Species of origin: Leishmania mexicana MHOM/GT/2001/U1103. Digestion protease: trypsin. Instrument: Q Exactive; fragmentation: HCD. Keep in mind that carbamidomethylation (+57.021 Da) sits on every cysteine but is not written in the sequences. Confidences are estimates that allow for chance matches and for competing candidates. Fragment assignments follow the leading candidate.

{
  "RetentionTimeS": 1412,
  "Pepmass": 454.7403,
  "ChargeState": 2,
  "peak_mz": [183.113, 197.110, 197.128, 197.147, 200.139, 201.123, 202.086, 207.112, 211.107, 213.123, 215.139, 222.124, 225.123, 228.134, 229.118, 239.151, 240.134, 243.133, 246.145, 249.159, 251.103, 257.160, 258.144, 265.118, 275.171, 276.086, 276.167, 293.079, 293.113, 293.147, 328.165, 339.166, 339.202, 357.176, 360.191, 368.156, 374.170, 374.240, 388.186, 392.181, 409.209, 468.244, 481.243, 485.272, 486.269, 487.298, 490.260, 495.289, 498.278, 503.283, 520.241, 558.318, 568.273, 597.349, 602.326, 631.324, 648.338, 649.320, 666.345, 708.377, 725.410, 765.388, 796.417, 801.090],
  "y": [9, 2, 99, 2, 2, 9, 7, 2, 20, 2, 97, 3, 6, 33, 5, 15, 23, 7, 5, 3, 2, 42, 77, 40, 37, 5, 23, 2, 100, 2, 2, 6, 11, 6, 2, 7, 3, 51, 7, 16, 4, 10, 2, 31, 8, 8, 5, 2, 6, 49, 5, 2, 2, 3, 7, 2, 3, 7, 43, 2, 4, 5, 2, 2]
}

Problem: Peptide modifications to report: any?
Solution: No modification to report.

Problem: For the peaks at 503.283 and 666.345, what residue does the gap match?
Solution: They sit 163.062 apart, and that matches tyrosine (Y) (residue mass 163.063).

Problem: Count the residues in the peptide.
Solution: It has 7 residues.

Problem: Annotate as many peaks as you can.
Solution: y2 275.171; y3 374.240; y4 503.283; y5 666.345; b2 243.133; y2-H2O 257.160; y2-NH3 258.144; y4-H2O 485.272; y5-H2O 648.338; y5-NH3 649.320; b2-H2O 225.123; b3-H2O 388.186; a2 215.139; internal-VQ-CO 200.139; internal-EV-CO 201.123; internal-EV-H2O 211.107; internal-VQ 228.134; internal-EV 229.118; internal-YE-CO 265.118; internal-YE 293.113; internal-EVQ-H2O 339.166; internal-EVQ 357.176; internal-YEV-H2O 374.170; internal-YEV 392.181; internal-YEVQ 520.241

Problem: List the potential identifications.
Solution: EIYEVQK
Assignment confidence: secure, 98%
Apparently also in the isolation window: TEHLSSSMVDTR/3 at m/z 454.88, with y2 276.167; b3 368.156; b4 481.243; y4 490.260; b5 568.273